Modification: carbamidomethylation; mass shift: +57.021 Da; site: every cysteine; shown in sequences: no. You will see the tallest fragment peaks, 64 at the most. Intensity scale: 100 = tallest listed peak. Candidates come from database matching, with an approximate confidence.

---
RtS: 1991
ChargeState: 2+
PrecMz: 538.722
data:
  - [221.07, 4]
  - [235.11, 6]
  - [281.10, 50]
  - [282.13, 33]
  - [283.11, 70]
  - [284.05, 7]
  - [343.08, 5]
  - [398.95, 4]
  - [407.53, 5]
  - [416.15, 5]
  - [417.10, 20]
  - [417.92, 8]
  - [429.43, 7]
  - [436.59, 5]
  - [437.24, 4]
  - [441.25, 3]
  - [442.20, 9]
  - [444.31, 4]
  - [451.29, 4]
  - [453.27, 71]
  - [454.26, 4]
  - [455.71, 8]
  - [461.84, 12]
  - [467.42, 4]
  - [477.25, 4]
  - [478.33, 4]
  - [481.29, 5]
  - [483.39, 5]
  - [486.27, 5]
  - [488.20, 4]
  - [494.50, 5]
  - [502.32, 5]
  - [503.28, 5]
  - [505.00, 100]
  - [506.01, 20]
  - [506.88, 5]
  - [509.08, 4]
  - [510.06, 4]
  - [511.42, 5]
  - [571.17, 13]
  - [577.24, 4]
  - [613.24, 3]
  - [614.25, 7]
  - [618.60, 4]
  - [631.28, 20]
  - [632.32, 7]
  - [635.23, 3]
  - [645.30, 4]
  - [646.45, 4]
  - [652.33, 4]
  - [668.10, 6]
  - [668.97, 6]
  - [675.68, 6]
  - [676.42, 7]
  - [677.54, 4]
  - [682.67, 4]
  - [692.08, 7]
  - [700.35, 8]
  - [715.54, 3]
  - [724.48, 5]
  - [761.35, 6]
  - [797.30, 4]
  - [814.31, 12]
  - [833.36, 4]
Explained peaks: 235.11 -> a2, 442.20 -> y3, 488.20 -> b4-H2O, 571.17 -> y4, 635.23 -> b5, 700.35 -> y5, 797.30 -> y6-NH3, 814.31 -> y6
ID: DFNEECPR[+10.0083]
Assignment confidence: 90%
Elemental formula: C37[13C]6H63N9[15N]4O17S | Theoretical neutral mass: 1075.4268 Da | Source protein: Scaffold protein ILK (ILK, Q13418) | Residues: 234-241 | Protein's organism: Homo sapiens | Neutral mass: 1075.429 Da | Order not fixed by the main ion series: D1-F2, C6-R8

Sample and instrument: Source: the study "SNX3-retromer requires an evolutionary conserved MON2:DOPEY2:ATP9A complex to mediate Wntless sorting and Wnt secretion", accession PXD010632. The biological material was derived from Homo sapiens. Recorded for this sample: strain: RPE-1; material: cell lysate; extract: GFP nanotrap immunoprecipitation; silac channels: GFP (light), GFP-SNX3 (medium), GFP-SNX12 (heavy). Enzyme used for proteolysis: trypsin. Data were collected with CID fragmentation on LTQ Orbitrap Velos. Fragment tolerance: 0.5 m/z.